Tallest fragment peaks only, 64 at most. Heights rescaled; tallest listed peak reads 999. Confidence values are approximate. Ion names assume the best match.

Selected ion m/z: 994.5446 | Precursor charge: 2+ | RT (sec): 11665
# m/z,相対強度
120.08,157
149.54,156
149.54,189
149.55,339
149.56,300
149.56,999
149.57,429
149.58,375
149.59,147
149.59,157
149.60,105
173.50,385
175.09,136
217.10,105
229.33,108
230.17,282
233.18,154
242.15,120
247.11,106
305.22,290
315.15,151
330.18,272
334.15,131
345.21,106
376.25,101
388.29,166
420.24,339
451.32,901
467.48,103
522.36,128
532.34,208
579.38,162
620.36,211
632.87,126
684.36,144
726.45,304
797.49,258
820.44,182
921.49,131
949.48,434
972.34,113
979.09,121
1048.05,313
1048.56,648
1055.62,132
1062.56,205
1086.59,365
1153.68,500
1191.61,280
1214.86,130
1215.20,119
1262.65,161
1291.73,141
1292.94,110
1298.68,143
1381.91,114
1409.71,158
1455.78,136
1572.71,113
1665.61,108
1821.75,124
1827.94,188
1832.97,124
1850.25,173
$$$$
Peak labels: imm F 120.08, whole tag 305.22, b1 420.24, y1 451.32, y2 579.38, b3 620.36, y3 726.45, y4 797.49, b5 820.44, a6 921.49, b6 949.48, b7 1062.56, b8 1191.61, b9 1262.65, b10 1409.71, y10 1455.78
Top hit: (tmtpro)-DLSAEELEAFQK(tmtpro)
Est. probability: 99%
Formula: C76[13C]14H144N16[15N]4O29
Theoretical neutral mass: 1987.0759 Da
Bond coverage: 10 of 11
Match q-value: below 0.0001
From protein: Large ribosomal subunit protein uL11m (Mrpl11, Q9CQF0)
Residues: 158-169
Organism: Mus musculus
Order not fixed by the main ion series: A4-E5

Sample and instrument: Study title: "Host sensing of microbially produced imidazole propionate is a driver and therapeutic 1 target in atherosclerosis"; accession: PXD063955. Sample from Mus musculus. Proteins were subjected to digestion with trypsin. The mass spectrometer used was Orbitrap Fusion, with HCD as the fragmentation method.